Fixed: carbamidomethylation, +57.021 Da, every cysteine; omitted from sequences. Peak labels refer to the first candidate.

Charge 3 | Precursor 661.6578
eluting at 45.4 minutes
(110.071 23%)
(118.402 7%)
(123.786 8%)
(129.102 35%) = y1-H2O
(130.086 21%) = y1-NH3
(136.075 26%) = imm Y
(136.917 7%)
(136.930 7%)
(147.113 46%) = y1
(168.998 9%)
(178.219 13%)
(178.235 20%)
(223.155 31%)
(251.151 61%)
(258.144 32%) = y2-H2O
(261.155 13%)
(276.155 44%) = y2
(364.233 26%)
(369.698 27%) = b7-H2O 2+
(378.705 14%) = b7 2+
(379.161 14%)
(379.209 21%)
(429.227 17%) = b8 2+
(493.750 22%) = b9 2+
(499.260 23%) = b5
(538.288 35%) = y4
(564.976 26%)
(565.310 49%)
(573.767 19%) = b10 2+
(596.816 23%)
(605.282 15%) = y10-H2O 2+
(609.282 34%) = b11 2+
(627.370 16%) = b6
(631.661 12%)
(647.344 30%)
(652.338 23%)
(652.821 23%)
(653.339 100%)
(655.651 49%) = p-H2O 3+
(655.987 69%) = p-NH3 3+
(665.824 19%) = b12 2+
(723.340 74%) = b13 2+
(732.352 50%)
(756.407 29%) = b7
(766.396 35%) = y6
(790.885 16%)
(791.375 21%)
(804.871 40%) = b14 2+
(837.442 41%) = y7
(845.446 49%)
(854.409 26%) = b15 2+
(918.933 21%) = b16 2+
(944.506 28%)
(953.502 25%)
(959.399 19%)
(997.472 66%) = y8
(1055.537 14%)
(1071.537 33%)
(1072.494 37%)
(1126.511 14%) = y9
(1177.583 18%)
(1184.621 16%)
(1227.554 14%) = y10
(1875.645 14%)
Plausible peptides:
  LRGGDKETECAIDYVEK [99%]
Modifications: only the fixed ones
Explained intensity: 51%
Cleavages seen: 12 of 16
Measured neutral mass: 1981.952 Da
Order not fixed by the main ion series: L1-D5

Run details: Protein cleavage by trypsin. Run on Orbitrap Fusion Lumos, fragmented with HCD.